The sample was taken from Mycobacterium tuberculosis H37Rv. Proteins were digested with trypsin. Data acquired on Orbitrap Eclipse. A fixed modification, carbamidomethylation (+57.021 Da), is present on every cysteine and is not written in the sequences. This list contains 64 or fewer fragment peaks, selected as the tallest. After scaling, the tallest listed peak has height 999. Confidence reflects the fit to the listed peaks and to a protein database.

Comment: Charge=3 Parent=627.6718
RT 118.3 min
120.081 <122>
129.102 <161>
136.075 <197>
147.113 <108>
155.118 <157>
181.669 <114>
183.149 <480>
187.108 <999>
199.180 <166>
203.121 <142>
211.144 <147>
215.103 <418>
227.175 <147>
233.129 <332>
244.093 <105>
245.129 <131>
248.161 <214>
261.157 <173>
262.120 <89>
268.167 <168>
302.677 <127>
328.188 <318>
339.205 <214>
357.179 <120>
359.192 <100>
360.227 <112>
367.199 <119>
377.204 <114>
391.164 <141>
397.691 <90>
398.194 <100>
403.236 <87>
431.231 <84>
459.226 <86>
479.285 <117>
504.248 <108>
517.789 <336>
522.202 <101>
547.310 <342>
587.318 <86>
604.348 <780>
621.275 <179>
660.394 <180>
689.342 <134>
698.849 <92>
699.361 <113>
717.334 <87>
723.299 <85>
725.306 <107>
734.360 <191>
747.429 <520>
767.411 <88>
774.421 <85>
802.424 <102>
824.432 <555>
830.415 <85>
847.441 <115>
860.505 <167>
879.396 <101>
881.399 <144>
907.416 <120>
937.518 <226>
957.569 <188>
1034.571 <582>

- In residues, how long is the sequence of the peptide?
  The peptide has 16 residues.

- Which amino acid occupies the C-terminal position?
  Lysine, i.e. K.

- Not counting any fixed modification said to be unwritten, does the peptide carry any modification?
  No, none.

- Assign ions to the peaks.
  y1 +K 147.113, y2 +N 261.157, y3 +V 360.227, y5 +PF 604.348, y5^2 302.677, y6 +Y 767.411, y7 +G 824.432, y8 +L 937.518, y9 +P 1034.571, y9^2 517.789, b5 621.275, b6 +L 734.360, b7 +L 847.441, y1-18 129.102, y5-17 587.318, b6-17 717.334, b7-17 830.415, a2 203.121, int(PLG) 268.167, int(NEL) 357.179, int(FNE) 391.164, int(PLGY) 431.231, int(FNEL) 504.248, int(MFNE) 522.202, imm F 120.081, imm Y 136.075

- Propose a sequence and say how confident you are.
  VMFNELLPLGYPFVNK
Match confidence: high, 99%
Not ruled out: n/a

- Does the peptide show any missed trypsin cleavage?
  No missed cleavages.